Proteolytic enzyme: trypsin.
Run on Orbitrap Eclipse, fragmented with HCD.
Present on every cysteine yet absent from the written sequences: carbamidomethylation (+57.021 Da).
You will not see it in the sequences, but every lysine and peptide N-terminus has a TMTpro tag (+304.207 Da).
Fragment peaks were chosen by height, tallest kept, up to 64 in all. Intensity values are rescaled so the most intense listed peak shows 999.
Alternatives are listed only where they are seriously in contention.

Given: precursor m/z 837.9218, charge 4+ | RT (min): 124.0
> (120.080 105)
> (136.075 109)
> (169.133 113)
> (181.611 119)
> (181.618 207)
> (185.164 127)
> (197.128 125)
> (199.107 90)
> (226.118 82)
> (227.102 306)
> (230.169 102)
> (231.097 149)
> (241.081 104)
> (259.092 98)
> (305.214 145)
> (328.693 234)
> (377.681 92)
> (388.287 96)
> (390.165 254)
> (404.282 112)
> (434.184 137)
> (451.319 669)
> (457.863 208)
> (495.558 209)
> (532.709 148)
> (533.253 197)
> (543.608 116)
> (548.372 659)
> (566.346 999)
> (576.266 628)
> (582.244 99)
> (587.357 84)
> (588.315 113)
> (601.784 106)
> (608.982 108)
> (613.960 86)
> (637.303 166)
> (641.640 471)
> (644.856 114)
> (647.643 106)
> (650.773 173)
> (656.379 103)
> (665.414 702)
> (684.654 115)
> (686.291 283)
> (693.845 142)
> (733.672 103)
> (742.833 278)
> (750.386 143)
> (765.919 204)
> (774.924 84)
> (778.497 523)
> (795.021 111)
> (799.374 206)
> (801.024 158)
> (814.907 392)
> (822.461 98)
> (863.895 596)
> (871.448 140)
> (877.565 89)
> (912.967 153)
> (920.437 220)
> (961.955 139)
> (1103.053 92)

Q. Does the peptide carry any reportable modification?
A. Yes. Modification list: phosphorylation on S3 and phosphorylation on S4.

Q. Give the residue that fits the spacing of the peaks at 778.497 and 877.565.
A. Spacing 99.068 -> valine (V), residue mass 99.068.

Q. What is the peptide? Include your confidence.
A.
#1 RGS[Phospho]S[Phospho]PDVHALLEITEESDAVLVDK | almost certain, 99%

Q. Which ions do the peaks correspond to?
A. int TE 231.10 | int EE-H2O 241.08 | int EE 259.09 | whole tag 305.21 | b4-H3PO4++ 377.68 | b8+++ 434.18 | y1+ 451.32 | b9+++ 457.86 | b10+++ 495.56 | b6++ 532.71 | b11+++ 533.25 | y2+ 566.35 | b12+++ 576.27 | b7++ 582.24 | b3-H3PO4+ 587.36 | b8-H3PO4++ 601.78 | b13+++ 613.96 | b9-H3PO4++ 637.30 | b14+++ 647.64 | b8++ 650.77 | y3+ 665.41 | b9++ 686.29 | b10-H3PO4++ 693.85 | b16+++ 733.67 | b10++ 742.83 | b11-H3PO4++ 750.39 | y4+ 778.50 | b11++ 799.37 | b18+++ 801.02 | b12-H3PO4++ 814.91 | b12++ 863.90 | b13-H3PO4++ 871.45 | y5+ 877.57 | b13++ 920.44 | b14-H2O++ 961.96

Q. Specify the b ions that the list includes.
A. b6, b7, b8, b9, b10, b11, b12, b13, b14, b16 and b18.

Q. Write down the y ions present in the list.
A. y1, y2, y3, y4 and y5.

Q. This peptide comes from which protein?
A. Caveolae-associated protein 1 (CAVIN1, Q6NZI2), residues 363 to 386.

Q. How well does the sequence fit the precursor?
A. The computed m/z is 837.9210; the error is therefore +1.0 ppm.